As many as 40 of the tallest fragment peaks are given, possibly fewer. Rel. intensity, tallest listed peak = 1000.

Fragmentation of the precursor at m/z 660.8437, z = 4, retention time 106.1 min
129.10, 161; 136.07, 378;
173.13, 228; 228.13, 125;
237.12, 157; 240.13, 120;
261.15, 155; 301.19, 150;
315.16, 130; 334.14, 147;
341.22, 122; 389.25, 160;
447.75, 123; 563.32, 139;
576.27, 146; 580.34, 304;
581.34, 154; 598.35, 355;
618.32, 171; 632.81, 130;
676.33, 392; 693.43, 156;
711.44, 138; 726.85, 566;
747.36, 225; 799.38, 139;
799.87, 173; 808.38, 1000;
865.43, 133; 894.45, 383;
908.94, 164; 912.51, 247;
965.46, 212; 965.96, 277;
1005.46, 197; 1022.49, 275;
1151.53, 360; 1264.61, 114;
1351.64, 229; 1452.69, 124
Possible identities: {"EKLNLINSIYTSLEQFENDKNK": "confident"}
Mods: none
Molecular formula: C116H186N30O40
Calculated monoisotopic mass: 2639.3443 Da
Explained intensity: 80%
Backbone bonds with an ion: 13 of 21
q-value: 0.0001
Residues whose order the peaks leave open: E1-L5, N7-S8, Q15-F16, N18-D19, N21-K22
Assigned peaks:
- y2, 261.15
- y3, 389.25
- y5, 618.32
- y6, 747.36
- y8, 1022.49
- y9, 1151.53
- y9²⁺, 576.27
- y10, 1264.61
- y10²⁺, 632.81
- y11, 1351.64
- y11²⁺, 676.33
- y12, 1452.69
- y12²⁺, 726.85
- y13²⁺, 808.38
- y16²⁺, 965.46
- b5, 598.35
- b6, 711.44
- b8, 912.51
- y1-H2O, 129.10
- y8-NH3, 1005.46
- y13-NH3²⁺, 799.87
- b2-H2O, 240.13
- b5-H2O, 580.34
- b6-H2O, 693.43
- b8-H2O²⁺, 447.75
- int(LN), 228.13
- int(INS), 315.16
- int(LNL), 341.22
- imm(Y), 136.07
- y16²⁺ isotope, 965.96

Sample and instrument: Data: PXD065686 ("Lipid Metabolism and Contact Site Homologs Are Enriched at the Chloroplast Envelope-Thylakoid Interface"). Organism: Lathyrus oleraceus. Experimental condition: material: chloroplast membrane fraction; extract: sucrose gradient membrane fraction, in-gel tryptic digest. Proteins were digested with trypsin. Run on Orbitrap Eclipse.